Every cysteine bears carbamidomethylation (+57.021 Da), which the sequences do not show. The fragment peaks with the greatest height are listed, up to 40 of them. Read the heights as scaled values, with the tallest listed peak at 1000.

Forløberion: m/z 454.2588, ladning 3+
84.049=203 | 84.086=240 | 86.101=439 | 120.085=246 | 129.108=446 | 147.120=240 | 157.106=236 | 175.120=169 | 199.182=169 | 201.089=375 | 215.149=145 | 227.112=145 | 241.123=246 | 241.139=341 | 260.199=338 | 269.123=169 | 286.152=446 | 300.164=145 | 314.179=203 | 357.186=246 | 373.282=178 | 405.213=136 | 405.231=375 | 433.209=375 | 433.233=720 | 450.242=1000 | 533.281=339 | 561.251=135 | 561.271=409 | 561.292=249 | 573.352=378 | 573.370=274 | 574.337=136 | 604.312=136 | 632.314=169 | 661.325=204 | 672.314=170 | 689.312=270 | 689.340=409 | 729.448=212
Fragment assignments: 260.199 is y2+, 373.282 is y3+, 573.352 is y5+, 729.448 is y7+, 286.152 is b2+, 433.209 is b3+, 561.271 is b4+, 632.314 is b5+, 689.340 is b6+, 269.123 is b2-NH3+, 672.314 is b6-NH3+, 405.231 is a3+, 533.281 is a4+, 604.312 is a5+
Putative peptide: REFQAGVAEIIK (99%)
Precursor mass error: +2.6 ppm | Intensity explained: 36% | Source protein: 3-dehydroquinate synthase (aroB, P56081) | Residues: 166-177 | Order not shown by the fragments: R1-E2, A8-E9, I11-K12

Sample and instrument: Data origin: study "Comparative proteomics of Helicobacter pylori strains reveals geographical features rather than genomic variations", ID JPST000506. Recorded for this sample: organism: Helicobacter pylori. Digestion was done with trypsin.